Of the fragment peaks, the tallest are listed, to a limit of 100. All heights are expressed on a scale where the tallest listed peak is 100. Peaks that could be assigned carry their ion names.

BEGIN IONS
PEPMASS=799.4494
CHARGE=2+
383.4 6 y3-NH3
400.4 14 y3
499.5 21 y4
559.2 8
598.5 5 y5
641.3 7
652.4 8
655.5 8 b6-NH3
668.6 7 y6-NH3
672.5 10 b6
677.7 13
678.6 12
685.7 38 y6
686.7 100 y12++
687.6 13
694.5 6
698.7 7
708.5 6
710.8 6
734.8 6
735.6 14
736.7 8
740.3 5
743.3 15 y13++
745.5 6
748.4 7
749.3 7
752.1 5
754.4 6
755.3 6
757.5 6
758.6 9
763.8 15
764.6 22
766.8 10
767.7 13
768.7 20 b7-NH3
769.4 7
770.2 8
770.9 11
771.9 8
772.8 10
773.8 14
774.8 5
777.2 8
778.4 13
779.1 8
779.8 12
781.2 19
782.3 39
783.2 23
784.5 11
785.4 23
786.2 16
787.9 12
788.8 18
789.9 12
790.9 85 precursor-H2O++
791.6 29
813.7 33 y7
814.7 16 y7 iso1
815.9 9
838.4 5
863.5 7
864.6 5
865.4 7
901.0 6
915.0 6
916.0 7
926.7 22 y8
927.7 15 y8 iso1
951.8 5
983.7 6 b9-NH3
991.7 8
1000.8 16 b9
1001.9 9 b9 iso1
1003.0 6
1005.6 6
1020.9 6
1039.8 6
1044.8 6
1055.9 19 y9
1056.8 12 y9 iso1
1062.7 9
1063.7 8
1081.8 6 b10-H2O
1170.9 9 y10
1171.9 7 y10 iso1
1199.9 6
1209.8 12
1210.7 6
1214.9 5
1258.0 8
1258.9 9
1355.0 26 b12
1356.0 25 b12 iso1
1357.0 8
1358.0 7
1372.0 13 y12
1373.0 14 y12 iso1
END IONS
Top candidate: IINSDEIQSVVRPK
Confidence: very high
Alternative assignments: n/a
Elemental formula: C69H120N20O23 | Theoretical neutral mass: 1596.8835 Da | Precursor error: +0.5 ppm | Explained intensity: 45% | Bonds covered: 11 of 13 | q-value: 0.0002 | Precursor neutral mass: 1596.884 Da

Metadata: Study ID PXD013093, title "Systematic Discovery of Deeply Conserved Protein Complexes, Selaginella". The sample is from Selaginella moellendorffii. The sample: run type: fraction series; material: green tissue; extract: native protein extract, size exclusion chromatography; fraction: SEC fraction 12. Enzyme: trypsin. Instrument | Orbitrap Fusion Lumos. Fragment masses are of low resolution, good to about 0.5 m/z.